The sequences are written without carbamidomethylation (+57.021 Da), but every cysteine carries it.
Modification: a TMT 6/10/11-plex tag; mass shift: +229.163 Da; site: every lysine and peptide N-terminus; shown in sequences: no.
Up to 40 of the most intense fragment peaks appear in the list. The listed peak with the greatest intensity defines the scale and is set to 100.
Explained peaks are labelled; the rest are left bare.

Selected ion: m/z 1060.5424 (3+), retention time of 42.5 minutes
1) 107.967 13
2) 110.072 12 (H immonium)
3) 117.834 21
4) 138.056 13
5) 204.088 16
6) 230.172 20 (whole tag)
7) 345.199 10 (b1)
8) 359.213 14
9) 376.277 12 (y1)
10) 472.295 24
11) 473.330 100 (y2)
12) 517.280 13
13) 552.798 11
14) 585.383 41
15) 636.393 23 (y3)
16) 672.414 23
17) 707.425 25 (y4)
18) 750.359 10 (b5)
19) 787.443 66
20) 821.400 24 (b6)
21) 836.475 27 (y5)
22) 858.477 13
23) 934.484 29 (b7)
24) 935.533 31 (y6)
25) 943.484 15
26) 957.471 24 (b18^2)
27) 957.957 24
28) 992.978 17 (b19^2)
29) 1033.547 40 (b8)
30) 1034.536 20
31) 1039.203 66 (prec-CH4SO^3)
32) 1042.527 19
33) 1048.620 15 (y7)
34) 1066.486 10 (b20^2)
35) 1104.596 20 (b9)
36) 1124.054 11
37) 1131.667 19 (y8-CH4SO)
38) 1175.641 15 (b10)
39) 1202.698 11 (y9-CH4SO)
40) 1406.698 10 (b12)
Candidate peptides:
- DGGQYALVAACAAGGQGHAM[Oxidation]IVEAYPK, 99%
Modified residues: oxidation on M20
Formula: C133[13C]8H221N35[15N]2O42S2
Theoretical neutral mass: 3178.5945 Da
Share of listed intensity explained: 62%
Cleavages seen: 17 of 26
Source protein: Trifunctional enzyme subunit beta, mitochondrial (Hadhb, Q60587)
Neutral mass: 3178.605 Da

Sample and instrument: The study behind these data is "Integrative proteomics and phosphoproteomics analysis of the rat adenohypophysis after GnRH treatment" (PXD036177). Sample species: Rattus norvegicus. Experimental condition: material: adenohypophysis; multiplexed conditions: negative control and GnRH (gonadorelin) treated. The digest was prepared with trypsin. Spectra were recorded on Q Exactive HF using HCD fragmentation.